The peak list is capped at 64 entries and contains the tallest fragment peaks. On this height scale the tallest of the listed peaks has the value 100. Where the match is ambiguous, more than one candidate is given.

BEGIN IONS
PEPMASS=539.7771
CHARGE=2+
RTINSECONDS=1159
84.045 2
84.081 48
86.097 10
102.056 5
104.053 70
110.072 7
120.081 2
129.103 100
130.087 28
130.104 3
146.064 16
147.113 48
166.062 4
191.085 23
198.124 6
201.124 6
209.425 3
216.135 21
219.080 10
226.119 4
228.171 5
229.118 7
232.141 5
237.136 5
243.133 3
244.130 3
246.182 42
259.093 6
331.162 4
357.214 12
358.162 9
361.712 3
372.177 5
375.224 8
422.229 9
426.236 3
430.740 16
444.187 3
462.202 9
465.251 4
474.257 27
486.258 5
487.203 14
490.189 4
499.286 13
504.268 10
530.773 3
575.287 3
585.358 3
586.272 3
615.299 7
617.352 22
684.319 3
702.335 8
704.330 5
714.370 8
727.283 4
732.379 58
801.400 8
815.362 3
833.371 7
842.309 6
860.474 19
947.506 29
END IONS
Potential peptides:
#1 MSKDLEEVK, probability 99%
Modified residues: none
Chemical formula: C45H79N11O17S
Theoretical neutral mass: 1077.5376 Da
Intensity explained: 87%
Cleavages seen: 8 of 8
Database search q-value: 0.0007
Observed mass: 1077.540 Da
Peak identities:
- y1 +K, 147.11
- y2 +V, 246.18
- y3 +E, 375.22
- y4 +E, 504.27
- y5 +L, 617.35
- y6 +D, 732.38
- y7 +K, 860.47
- y7²⁺, 430.74
- y8 +S, 947.51
- y8²⁺, 474.26
- b2 +MS, 219.08
- b4 +KD, 462.20
- b5 +L, 575.29
- b6 +E, 704.33
- b7 +E, 833.37
- y1-H2O, 129.10
- y1-NH3, 130.09
- y2-H2O, 228.17
- y3-H2O, 357.21
- y4-H2O, 486.26
- y6-H2O, 714.37
- y7-NH3²⁺, 422.23
- y8-H2O²⁺, 465.25
- b4-H2O, 444.19
- b7-H2O, 815.36
- a2, 191.09
- prec-H2O²⁺, 530.77
- int(SK-H2O), 198.12
- int(DL-CO), 201.12
- int(SK), 216.14
- int(DL), 229.12
- int(LE), 243.13
- int(KD), 244.13
- int(EE), 259.09
- int(SKD), 331.16
- int(DLE), 358.16
- int(LEE), 372.18
- int(DLEE), 487.20
- imm E-H2O, 84.05
- imm K-NH3, 84.08
- imm L/I, 86.10
- imm E, 102.06
- imm M, 104.05
- y1-H2O+i, 130.10

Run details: Sample source (organism): Ursus arctos arctos. Experimental condition: material: blood plasma (EDTA); extract: 50K MWCO filter permeate. Cleaved with trypsin. Fragmentation was carried out by HCD, with Q Exactive HF as the instrument.